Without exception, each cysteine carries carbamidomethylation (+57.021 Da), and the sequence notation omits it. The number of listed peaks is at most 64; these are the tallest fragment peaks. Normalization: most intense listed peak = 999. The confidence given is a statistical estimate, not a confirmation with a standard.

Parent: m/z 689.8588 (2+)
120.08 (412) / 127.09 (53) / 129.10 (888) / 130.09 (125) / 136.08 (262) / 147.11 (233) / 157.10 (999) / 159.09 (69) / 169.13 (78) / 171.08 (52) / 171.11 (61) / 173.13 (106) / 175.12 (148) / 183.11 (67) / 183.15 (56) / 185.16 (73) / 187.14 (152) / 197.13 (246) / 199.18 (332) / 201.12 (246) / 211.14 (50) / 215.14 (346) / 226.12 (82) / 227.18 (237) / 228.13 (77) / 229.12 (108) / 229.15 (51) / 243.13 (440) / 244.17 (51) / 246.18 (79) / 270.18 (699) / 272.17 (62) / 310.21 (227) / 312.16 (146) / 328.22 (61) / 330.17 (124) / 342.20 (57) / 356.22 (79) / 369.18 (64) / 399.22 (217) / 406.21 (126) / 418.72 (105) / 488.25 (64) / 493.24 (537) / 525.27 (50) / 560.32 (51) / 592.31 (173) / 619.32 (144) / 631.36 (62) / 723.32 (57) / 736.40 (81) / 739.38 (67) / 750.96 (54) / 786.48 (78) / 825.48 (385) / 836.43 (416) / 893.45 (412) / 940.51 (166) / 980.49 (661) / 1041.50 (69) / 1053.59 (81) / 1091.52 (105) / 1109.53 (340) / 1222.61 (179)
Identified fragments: 147.11 -> y1 | 246.18 -> y2 | 406.21 -> y3 | 493.24 -> y4 | 592.31 -> y5 | 739.38 -> y6 | 836.43 -> y7 | 418.72 -> y7++ | 893.45 -> y8 | 980.49 -> y9 | 1109.53 -> y10 | 1222.61 -> y11 | 157.10 -> b1 | 270.18 -> b2 | 399.22 -> b3 | 130.09 -> y1-NH3 | 229.15 -> y2-NH3 | 1091.52 -> y10-H2O | 525.27 -> b5-H2O | 129.10 -> a1 | 215.14 -> int(LE-CO) | 243.13 -> int(LE) | 312.16 -> int(LES-H2O) | 330.17 -> int(LES) | 120.08 -> imm(F)
Ranked matches:
1) [Carbamyl]-ILESGPFVSCVK | strong
Modified residues: carbamylation on the N-terminus
Formula: C61H99N15O19S
Theoretical neutral mass: 1377.6962 Da
Explained intensity: 64%
Stretches of unproven order: none

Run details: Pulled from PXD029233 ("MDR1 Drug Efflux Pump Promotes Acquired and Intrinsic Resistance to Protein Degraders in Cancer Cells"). Taxon: Homo sapiens. The sample: strain: SUM159; material: cancer cells; resistance: MZ1-resistant; extract: total proteome. Protease used: trypsin. Ions fragmented via HCD.